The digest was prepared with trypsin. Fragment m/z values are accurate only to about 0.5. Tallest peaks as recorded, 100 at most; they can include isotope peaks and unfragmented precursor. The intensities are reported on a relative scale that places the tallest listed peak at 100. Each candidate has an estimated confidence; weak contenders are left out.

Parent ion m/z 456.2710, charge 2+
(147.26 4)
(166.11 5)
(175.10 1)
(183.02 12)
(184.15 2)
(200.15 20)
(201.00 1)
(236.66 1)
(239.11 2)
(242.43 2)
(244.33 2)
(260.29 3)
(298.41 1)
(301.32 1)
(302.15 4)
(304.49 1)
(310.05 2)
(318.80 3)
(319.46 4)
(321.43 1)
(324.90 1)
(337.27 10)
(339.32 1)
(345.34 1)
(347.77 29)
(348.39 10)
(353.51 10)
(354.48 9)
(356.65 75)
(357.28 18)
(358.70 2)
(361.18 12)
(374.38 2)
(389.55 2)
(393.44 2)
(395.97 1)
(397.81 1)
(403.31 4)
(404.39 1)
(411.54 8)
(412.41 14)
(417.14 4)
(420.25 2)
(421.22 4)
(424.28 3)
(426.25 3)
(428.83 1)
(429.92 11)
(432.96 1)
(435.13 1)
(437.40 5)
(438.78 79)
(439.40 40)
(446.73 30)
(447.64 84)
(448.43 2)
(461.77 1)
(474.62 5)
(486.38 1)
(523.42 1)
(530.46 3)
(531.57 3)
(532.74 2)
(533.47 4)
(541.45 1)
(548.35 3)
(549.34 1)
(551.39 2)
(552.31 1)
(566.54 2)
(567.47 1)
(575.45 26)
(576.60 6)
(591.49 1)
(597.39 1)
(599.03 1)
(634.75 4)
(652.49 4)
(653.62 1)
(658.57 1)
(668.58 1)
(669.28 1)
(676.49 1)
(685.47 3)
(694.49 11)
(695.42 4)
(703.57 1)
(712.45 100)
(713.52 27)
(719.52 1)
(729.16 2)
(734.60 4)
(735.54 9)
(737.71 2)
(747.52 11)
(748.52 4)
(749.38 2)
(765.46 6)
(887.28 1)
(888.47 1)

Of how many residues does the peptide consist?
Residues: 8.

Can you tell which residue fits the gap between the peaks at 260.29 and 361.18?
Spacing 100.89 -> threonine (T), residue mass 101.05.

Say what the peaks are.
y1 = 147.26, y2 = 260.29, y3 = 361.18, y5 = 575.45, y6 = 712.45, y6++ = 356.65, b2 = 200.15, b3 = 337.27, b5 = 551.39, b6 = 652.49, b7 = 765.46, y6-H2O = 694.49, y6-H2O++ = 347.77, b2-NH3 = 183.02, b4-H2O = 420.25, b4-NH3 = 421.22, b7-H2O = 747.52, precursor-H2O++ = 447.64, b5 isotope = 552.31, y5 isotope = 576.60, b6 isotope = 653.62, y6 isotope = 713.52

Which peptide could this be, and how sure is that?
- AQHTITIK: 99%

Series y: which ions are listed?
y1, y2, y3, y5 and y6.

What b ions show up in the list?
b2, b3, b5, b6 and b7.